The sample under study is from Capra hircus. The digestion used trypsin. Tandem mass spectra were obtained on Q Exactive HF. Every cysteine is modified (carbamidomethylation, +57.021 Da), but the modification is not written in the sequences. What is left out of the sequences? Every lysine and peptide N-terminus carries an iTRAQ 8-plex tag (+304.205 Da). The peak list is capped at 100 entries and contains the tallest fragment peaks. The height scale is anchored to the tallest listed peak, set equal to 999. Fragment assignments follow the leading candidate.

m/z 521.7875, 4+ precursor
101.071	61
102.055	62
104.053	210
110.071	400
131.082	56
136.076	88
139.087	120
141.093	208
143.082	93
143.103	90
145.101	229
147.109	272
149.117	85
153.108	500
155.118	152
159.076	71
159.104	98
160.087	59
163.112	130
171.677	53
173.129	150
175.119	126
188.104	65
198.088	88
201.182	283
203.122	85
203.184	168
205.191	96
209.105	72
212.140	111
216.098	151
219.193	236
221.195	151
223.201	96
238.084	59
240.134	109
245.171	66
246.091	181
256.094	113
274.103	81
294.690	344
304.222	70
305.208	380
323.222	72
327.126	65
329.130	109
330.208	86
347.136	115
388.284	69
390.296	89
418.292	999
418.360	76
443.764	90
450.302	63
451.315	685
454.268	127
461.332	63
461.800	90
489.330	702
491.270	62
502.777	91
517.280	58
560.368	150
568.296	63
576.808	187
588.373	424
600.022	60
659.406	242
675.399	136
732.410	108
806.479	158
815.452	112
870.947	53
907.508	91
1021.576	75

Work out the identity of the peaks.
451.315 y1 +K | 588.373 y2 +H | 294.690 y2++ | 659.406 y3 +A | 330.208 y3++ | 806.479 y4 +F | 454.268 y5++ +T | 1021.576 y6 +N | 576.808 y7++ +M | 418.292 b1 +L | 489.330 b2 +A | 560.368 b3 +A | 675.399 b4 +D | 732.410 b5 +G | 502.777 y6-NH3++ | 568.296 y7-NH3++ | 815.452 b6-H2O | 390.296 a1 | 461.332 a2 | 517.280 p-H2O++++ | 131.082 int GT-CO | 143.082 int AA | 159.076 int GT | 216.098 int NT | 246.091 int MN | 274.103 int DGT | 347.136 int MNT | 104.053 immonium M | 110.071 immonium H | 305.208 whole tag

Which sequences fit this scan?
LAADGTVMNTFAHK 99%